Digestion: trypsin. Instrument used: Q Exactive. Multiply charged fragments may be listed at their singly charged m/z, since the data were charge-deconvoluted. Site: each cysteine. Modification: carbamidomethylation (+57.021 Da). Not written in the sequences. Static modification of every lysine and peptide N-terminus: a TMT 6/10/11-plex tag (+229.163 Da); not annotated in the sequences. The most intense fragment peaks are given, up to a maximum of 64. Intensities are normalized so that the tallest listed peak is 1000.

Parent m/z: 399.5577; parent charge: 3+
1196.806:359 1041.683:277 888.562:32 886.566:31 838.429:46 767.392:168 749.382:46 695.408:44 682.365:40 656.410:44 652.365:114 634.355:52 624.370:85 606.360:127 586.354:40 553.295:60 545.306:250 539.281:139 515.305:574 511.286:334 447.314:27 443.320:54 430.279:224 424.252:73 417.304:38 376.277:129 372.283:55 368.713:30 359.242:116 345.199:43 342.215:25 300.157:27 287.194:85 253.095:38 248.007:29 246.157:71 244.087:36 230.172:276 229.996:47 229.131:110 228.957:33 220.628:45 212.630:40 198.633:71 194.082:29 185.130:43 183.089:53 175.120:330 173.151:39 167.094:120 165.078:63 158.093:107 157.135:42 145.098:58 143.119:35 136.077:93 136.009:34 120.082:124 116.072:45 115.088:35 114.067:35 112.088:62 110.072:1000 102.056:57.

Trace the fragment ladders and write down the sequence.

A precursor at m/z 399.5577 with charge 3+ means a neutral mass of 1195.651 Da.

Starting from water plus a proton (19.018), the y series reads from the C-terminus:
y1 175.120: +156.102 = R
y2 246.157: +71.037 = A
y3 359.242: +113.085 = L/I
y4 430.279: +71.037 = A
y5 545.306: +115.027 = D
y6 682.365: +137.059 = H
MH+ - last y ion: 514.29 = a mass that would fit E + R, or V + W, after taking off the terminal +229.16

In the b series, reading runs from the N-terminus and begins at a proton (1.007):
b1 287.194: +286.187 = G with the terminal +229.16
b3 515.305: +228.111 = a mass that would fit D + L/I, or E + V, or M + P
b4 652.365: +137.060 = H
b5 767.392: +115.027 = D
b6 838.429: +71.037 = A
From the end of the b ladder to the whole peptide (MH+, less water): 340.22 = a stretch that the mass alone does not identify

These singly charged ions give only part of the sequence: G[228.111]HDALAR. L stands for leucine or isoleucine, which have the same mass.

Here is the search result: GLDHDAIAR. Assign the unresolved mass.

- LD: calculated 228.111, observed 228.111
Peptide mass: 1195.651 Da (calculated).

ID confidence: 0.99
Annotated peaks: imm(H) (110.072), b3 (515.305), y1 (175.120), whole tag (230.172), y5 (545.306), y4 (430.279), b5 (767.392), y3 (359.242), b4 (652.365), y2-NH3 (229.131), y1-NH3 (158.093), a4 (624.370), b1 (287.194), y2 (246.157), imm(R-NH3) (112.088), a2 (372.283), b4-H2O (634.355), b5-H2O (749.382), b6 (838.429), internal AI (185.130), internal AI-CO (157.135), y6 (682.365), internal DH (253.095), internal DAI (300.157), y3-NH3 (342.215)